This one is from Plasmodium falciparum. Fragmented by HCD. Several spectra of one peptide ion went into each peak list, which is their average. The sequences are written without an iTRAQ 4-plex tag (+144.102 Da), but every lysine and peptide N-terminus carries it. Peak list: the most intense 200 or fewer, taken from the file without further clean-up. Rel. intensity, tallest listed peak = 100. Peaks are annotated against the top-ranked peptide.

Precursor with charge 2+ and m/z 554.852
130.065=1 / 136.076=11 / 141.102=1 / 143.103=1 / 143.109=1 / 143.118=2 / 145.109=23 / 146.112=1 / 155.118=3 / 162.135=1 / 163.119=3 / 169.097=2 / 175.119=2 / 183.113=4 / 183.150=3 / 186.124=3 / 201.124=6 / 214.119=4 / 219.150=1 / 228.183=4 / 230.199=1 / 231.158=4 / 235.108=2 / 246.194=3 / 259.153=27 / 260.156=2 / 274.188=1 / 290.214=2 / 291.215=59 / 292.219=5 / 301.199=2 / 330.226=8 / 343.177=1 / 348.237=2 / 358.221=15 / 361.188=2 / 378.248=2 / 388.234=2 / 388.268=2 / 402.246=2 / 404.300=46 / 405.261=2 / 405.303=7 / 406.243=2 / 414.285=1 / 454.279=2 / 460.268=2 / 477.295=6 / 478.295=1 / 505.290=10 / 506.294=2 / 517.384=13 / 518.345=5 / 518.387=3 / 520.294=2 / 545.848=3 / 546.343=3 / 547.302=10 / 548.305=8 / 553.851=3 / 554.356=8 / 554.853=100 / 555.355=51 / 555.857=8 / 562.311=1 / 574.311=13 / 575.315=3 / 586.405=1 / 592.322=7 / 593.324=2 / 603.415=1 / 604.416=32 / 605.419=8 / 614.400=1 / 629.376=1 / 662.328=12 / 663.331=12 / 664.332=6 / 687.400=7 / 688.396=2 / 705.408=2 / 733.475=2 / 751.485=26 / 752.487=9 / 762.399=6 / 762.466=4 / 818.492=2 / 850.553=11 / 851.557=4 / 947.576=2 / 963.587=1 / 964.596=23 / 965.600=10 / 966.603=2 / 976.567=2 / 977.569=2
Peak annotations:
- y_1 +K, 291.215
- y_2 +L, 404.300
- y_3 +I, 517.384
- y_4 +S, 604.416
- y_5 +F, 751.485
- y_6 +V, 850.553
- b_1 +N, 259.153
- b_2 +V, 358.221
- b_3 +F, 505.290
- b_4 +S, 592.322
- b_5 +I, 705.408
- b_6 +L, 818.492
- y_1-NH3, 274.188
- y_4-H2O, 586.405
- y_5-H2O, 733.475
- b_4-H2O, 574.311
- b_5-H2O, 687.400
- a_1, 231.158
- a_2, 330.226
- a_3, 477.295
- precursor-H2O(2+), 545.848
- precursor-NH3(2+), 546.343
- precursor(2+), 554.853
- internal-SI-H2O, 183.113
- internal-SI, 201.124
- internal-FS, 235.108
- intact tag, 145.109
- intact tag+i, 146.112
- b_1+i, 260.156
- y_1+i, 292.219
- y_2+i, 405.303
- a_3+i, 478.295
- b_3+i, 506.294
- y_3+i, 518.387
- precursor(2+)+i, 555.355
- precursor(2+)+2i, 555.857
- b_4-H2O+i, 575.315
- b_4+i, 593.324
- y_4+i, 605.419
- b_5-H2O+i, 688.396
- y_5+i, 752.487
- y_6+i, 851.557
ID: NVFSILK
Confidence: 99%
Mods: only the fixed ones
Calculated monoisotopic mass: 1107.6896 Da